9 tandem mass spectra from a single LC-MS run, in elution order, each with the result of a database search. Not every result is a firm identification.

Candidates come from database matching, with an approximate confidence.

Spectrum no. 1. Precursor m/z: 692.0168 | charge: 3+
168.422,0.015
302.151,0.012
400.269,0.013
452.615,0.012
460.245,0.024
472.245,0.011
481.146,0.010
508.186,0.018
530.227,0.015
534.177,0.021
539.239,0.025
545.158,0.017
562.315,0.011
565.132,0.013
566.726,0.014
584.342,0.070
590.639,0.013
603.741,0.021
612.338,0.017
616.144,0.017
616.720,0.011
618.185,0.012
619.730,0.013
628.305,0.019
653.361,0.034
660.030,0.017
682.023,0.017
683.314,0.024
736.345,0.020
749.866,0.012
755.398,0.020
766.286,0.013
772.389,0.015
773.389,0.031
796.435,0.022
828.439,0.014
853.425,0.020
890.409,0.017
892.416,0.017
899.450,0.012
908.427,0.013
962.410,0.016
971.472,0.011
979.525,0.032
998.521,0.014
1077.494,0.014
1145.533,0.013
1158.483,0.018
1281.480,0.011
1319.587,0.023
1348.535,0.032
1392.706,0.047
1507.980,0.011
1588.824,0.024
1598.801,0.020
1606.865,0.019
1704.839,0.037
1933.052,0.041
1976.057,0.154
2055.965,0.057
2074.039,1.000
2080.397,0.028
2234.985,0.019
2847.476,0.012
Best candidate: SGPKPFSAPKPQTS[+79.9663]PSPKR (fairly confident)
Calculated mass: 2073.0408 Da
Precursor error: -5.9 ppm
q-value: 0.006
Peak annotations: 400.27: y3; 584.34: y5; 1077.49: y9; 1704.84: y15; 772.39: b8; 653.36: y6-98; 755.40: y14-98^2; 1606.87: y15-98; 979.53: b10-18; 1392.71: b14-98

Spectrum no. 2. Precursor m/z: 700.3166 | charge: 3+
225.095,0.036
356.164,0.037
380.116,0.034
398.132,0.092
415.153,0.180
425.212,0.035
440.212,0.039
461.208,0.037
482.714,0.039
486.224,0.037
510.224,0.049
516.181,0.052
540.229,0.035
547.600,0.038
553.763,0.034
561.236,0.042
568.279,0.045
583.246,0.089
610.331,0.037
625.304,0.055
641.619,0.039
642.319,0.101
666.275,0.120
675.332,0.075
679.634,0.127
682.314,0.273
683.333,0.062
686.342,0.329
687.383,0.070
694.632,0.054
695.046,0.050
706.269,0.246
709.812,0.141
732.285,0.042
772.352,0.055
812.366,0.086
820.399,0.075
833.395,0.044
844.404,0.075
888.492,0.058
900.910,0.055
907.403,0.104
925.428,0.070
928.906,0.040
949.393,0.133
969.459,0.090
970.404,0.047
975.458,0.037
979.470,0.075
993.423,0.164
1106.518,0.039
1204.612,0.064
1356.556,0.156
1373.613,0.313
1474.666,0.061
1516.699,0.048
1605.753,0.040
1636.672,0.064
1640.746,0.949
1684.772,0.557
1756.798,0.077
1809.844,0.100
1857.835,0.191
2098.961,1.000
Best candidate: GGQGDPAVPAQQPADPSTPER, carrying an aluminium ion in place of three protons (+23.958 Da) at an undetermined site (tentative)
Peak annotations: 686.34: y6; 993.42: y9; 561.24: y10^2; 1516.70: y14; 1684.77: y16; 928.91: y18^2; 415.15: b5; 583.25: b7; 682.31: b8; 1106.52: b12; 225.10: b3-18; 398.13: b5-17; 833.40: b10-17; 694.63: prec-17^3; 425.21: int PAQQ

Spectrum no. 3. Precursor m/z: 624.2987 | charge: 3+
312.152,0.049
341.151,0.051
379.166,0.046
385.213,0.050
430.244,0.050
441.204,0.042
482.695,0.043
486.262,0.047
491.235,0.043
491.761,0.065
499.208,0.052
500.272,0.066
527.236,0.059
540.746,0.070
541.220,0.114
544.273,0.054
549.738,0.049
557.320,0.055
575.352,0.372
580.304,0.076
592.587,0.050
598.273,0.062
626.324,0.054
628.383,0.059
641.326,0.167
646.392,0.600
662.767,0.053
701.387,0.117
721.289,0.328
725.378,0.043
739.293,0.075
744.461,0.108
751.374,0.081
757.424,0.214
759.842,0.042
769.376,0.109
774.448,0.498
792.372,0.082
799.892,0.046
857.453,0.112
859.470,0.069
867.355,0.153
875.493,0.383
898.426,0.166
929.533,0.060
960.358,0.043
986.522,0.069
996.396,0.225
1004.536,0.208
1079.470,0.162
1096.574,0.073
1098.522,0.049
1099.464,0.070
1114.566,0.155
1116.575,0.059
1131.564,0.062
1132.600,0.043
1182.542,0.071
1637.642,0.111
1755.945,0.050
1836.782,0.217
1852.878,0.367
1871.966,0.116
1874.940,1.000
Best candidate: KSTGS[+79.9663]PTQETQAPFIAK (leaning); alternatively KS[+79.9663]TGSPTQETQAPFIAK (doubtful); alternatively KST[+79.9663]GSPTQETQAPFIAK (doubtful)
The peaks do not settle the modification site.
Peak annotations (first sequence): 575.35: y5; 646.39: y6; 774.45: y7; 875.49: y8; 1004.54: y9; 1132.60: y10; 739.29: b7; 867.36: b8; 996.40: b9; 757.42: y7-17; 986.52: y9-18; 641.33: b7-98; 721.29: b7-18; 769.38: b8-98; 898.43: b9-98

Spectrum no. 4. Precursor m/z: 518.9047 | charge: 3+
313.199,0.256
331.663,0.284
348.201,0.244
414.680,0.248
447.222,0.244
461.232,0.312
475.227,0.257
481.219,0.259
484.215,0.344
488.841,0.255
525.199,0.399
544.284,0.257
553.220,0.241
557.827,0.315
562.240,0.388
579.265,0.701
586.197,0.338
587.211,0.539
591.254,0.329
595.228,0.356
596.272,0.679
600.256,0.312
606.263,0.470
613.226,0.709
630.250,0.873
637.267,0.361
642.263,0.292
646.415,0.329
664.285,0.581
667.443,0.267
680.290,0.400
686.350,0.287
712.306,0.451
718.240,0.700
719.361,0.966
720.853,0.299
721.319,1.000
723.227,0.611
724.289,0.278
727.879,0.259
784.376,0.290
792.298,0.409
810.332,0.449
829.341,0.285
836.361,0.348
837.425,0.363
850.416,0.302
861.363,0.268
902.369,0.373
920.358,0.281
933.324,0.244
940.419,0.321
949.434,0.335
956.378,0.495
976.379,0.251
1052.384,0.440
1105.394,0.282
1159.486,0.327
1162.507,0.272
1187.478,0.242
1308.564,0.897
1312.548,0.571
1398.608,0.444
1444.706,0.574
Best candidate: IAQLEEQLDNETK, carrying an aluminium ion in place of three protons (+23.958 Da) at an undetermined site (doubtful)
Peak annotations: 606.26: y5; 719.36: y6; 721.32: y12^2; 579.27: b5; 836.36: b7; 949.43: b8; 712.31: y12-18^2; 562.24: b5-17

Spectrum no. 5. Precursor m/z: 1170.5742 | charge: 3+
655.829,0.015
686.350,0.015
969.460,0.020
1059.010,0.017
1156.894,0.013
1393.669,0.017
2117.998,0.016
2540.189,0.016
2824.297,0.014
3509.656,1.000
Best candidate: VGEAWQERPGAPRGGQGDPAVPAQQPADPSTPER with an M+1 precursor (doubtful); alternatively VGEAWQERPGAPRGGQ[+0.9840]GDPAVPAQQPADPSTPER (doubtful); alternatively VGEAWQ[+0.9840]ERPGAPRGGQGDPAVPAQQPADPSTPER (doubtful)
Peak annotations (first sequence): 686.35: y6; 969.46: y9; 1393.67: y13; 2540.19: b25

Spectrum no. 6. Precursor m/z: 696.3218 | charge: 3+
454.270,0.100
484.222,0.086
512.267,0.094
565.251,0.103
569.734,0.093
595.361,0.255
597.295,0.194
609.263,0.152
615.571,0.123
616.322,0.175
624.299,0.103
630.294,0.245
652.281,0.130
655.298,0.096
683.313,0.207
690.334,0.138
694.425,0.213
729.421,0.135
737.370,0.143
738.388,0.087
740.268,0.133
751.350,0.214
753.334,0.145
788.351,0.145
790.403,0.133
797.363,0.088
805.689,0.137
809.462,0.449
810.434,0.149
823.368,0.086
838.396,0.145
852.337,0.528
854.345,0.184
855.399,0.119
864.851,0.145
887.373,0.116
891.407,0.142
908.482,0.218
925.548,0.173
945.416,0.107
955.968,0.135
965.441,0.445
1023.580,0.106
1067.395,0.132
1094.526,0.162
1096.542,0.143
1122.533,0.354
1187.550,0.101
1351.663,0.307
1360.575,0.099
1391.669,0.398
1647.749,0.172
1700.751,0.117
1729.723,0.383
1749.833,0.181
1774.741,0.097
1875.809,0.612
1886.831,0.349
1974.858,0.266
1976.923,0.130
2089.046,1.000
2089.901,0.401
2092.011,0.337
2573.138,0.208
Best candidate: LSLQDAVSQGVIDQDM[+15.9949]ATR, carrying an aluminium ion in place of three protons (+23.958 Da) at an undetermined site (fairly confident)
Peak annotations: 609.26: y5; 852.34: y7; 965.44: y8; 823.37: y15^2; 887.37: y16^2; 1886.83: y17; 652.28: b6; 751.35: b7; 838.40: b8; 1122.53: b11; 788.35: y7-64; 690.33: prec-18^3

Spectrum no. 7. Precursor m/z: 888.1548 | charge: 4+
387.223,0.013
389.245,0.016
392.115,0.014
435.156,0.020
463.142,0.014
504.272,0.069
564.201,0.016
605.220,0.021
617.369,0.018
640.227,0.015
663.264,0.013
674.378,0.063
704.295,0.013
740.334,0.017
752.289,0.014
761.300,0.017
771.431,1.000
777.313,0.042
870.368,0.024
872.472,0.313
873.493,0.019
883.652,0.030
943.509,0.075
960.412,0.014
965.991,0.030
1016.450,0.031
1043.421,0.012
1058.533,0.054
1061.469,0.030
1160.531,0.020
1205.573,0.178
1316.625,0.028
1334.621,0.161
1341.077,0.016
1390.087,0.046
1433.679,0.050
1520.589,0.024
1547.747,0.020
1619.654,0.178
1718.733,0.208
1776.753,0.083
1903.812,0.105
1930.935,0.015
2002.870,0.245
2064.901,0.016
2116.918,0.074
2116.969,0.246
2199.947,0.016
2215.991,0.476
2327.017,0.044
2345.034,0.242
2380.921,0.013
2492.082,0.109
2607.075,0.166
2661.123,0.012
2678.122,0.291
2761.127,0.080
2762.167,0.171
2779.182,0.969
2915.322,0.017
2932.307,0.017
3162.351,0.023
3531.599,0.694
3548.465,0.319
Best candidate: no peptide assigned

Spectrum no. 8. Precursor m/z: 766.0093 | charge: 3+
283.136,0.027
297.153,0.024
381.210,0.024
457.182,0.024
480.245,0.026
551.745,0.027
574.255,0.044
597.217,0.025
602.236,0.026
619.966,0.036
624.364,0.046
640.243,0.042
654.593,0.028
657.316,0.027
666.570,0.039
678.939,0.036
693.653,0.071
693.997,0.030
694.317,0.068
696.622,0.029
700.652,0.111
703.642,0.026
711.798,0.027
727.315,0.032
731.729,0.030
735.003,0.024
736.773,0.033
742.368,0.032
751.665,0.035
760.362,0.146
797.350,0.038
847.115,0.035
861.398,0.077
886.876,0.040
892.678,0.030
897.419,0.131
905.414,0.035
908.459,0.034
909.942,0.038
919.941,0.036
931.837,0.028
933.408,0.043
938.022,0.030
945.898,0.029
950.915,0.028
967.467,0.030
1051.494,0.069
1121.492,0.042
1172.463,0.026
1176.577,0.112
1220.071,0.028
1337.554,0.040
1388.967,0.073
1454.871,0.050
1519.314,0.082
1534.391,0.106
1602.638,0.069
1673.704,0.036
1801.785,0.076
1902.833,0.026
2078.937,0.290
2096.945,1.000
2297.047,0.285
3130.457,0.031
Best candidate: no peptide assigned

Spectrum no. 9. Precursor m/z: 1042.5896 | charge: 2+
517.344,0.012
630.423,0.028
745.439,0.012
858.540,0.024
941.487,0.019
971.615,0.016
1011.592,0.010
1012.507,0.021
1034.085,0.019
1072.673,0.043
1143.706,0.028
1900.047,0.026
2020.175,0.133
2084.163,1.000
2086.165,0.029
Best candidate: AIM[+15.9949]VKGVD[-18.0106]EATIIDILTKR (doubtful); alternatively AIM[+15.9949]VKGVDE[-18.0106]ATIIDILTKR (doubtful)
The peaks do not settle the modification site.
Peak annotations (first sequence): 517.34: y4; 630.42: y5; 858.54: y7; 971.62: y8; 1072.67: y9; 1143.71: y10; 1900.05: y17; 941.49: b9; 1012.51: b10; 1034.09: prec-17^2; 2084.16: prec

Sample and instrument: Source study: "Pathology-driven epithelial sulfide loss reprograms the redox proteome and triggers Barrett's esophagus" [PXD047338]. The sample originates from Homo sapiens. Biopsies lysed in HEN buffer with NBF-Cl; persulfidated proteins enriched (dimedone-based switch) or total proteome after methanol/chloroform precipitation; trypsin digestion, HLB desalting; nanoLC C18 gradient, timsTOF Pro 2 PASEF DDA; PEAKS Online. Sample details: material: esophageal biopsy. The proteins underwent trypsin digestion. These spectra were measured on timsTOF Pro 2.